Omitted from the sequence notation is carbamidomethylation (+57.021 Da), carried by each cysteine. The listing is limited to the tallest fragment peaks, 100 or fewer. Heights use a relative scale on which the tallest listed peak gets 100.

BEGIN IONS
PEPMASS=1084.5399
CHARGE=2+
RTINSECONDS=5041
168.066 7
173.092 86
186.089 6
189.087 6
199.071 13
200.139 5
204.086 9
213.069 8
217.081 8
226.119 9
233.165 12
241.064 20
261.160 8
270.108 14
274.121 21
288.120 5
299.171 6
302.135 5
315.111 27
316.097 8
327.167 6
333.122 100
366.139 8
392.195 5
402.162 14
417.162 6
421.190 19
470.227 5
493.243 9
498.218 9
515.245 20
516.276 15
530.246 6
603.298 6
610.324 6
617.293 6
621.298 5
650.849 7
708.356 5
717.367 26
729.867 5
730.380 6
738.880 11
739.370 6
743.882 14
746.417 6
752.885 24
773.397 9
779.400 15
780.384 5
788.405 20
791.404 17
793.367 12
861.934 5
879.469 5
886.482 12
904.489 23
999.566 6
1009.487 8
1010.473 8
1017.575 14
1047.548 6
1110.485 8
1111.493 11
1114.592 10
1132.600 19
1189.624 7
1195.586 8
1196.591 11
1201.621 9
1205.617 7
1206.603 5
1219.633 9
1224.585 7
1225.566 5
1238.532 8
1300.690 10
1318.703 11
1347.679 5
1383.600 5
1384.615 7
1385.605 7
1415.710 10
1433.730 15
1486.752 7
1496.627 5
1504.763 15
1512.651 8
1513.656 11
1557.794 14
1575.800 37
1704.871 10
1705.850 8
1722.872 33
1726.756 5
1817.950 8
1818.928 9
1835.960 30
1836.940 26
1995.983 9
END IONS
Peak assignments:
173.092,y2+ +PG
333.122,y3+ +C
621.298,b6+
791.404,b8+ +GI
904.489,b9+ +I
1017.575,b10+ +L
1132.600,b11+ +D
1219.633,b12+ +S
610.324,b12++
1318.703,b13+ +V
1433.730,b14+ +D
717.367,b14++
1504.763,b15+ +A
752.885,b15++
1575.800,b16+ +A
788.405,b16++
1722.872,b17+ +F
861.934,b17++
1835.960,b18+ +I
1995.983,b19+ +C
315.111,y3-H2O+
773.397,b8-H2O+
886.482,b9-H2O+
999.566,b10-H2O+
1114.592,b11-H2O+
1201.621,b12-H2O+
1300.690,b13-H2O+
650.849,b13-H2O++
1415.710,b14-H2O+
708.356,b14-H2O++
1486.752,b15-H2O+
743.882,b15-H2O++
1557.794,b16-H2O+
779.400,b16-H2O++
1704.871,b17-H2O+
1817.950,b18-H2O+
233.165,internal-FI-CO
261.160,internal-FI
274.121,internal-IC
302.135,internal-DSV
417.162,internal-DSVD
421.190,internal-FIC
Match: EVGTPHGIILDSVDAAFICPG - firm
Mods: only the fixed ones
Molecular formula: C96H150N24O31S
Monoisotopic mass: 2167.0620 Da
Error: +1.5 ppm
Share of listed intensity explained: 60%
Backbone bonds with an ion: 13 of 20
Protein match: Hemopexin (HPX, P02790)
Position in protein: 348-368
Organism: Homo sapiens
Observed mass: 2167.065 Da
Specificity: one end was not made by the enzyme

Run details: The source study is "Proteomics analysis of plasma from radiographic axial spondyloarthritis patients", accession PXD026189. Sample organism: Homo sapiens. Experimental condition: material: depleted plasma; treatment: adalimumab; clinical group: axial spondyloarthritis, non-responder. The enzyme used for digestion was trypsin. Spectra were acquired on Q Exactive HF.